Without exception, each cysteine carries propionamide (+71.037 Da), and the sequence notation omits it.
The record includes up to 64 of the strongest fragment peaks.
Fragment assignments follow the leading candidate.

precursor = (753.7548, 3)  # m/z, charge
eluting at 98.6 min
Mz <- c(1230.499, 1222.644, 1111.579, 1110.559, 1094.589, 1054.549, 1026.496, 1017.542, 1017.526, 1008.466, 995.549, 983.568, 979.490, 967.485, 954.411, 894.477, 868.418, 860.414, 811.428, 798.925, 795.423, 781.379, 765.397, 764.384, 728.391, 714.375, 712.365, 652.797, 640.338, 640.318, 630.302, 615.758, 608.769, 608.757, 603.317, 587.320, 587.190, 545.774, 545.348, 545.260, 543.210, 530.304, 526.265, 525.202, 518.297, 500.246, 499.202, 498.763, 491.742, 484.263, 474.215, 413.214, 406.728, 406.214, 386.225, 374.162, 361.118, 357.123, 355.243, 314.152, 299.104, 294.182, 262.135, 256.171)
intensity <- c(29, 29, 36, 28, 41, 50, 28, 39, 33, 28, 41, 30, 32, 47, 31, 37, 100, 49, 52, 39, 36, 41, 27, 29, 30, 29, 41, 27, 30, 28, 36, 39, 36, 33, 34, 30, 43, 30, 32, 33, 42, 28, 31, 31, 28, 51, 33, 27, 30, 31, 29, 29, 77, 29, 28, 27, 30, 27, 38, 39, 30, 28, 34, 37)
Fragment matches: {"y2+ +FK": 294.182, "y7+": 868.418, "y8+ +V": 967.485, "y11+ +IAA": 1222.644, "y11-NH3++": 603.317, "y15-H2O++": 795.423}
Sequences that fit: {"IIPAVASTNAVIAAVCATEVFK": "60%", "something unlisted": "40%"}

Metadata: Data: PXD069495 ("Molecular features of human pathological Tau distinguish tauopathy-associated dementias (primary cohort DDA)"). The sample material stems from Homo sapiens. Peptides were generated by digestion with trypsin. Which instrument? timsTOF Pro.